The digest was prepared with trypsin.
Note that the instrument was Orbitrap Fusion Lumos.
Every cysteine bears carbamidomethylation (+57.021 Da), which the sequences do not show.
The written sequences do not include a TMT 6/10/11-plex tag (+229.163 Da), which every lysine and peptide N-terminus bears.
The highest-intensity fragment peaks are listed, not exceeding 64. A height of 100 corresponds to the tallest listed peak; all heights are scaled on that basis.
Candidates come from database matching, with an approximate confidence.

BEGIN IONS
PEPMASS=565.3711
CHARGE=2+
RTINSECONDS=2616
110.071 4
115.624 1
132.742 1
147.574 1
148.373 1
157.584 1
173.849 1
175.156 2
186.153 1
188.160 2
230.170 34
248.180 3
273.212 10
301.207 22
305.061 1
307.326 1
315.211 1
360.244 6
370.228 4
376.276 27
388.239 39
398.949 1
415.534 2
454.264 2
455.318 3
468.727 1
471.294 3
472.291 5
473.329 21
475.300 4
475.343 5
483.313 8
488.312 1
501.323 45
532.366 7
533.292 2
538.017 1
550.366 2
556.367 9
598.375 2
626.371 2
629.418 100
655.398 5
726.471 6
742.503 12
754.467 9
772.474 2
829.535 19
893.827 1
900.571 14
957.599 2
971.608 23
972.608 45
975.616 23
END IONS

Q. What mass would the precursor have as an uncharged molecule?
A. Computed: 1128.728 Da. Method: (m/z − 1.00728) × 2.

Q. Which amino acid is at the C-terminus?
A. Lysine, i.e. K.

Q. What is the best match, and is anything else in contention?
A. ASLPGVK
Confidence in the match: 99%

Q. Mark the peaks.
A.
230.170: whole tag
273.212: a(1)
301.207: b(1)
315.211: y(4)(2+)
360.244: a(2)
370.228: b(2)-H2O
376.276: y(1)
388.239: b(2)
473.329: a(3)
475.343: y(2)
483.313: b(3)-H2O
501.323: b(3)
532.366: y(3)
556.367: precursor-H2O(2+)
598.375: b(4)
629.418: y(4)
655.398: b(5)
726.471: a(6)
742.503: y(5)
754.467: b(6)
829.535: y(6)

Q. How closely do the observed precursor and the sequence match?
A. From the calculated m/z, 565.3709, an error of +0.4 ppm follows.

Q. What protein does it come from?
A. Elongation factor 1-beta (EEF1B2, A0ABI7ZC41), residues 67 to 73.

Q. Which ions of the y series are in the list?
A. y1, y2, y3, y4, y5 and y6.

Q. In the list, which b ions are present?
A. b1, b2, b3, b4, b5 and b6.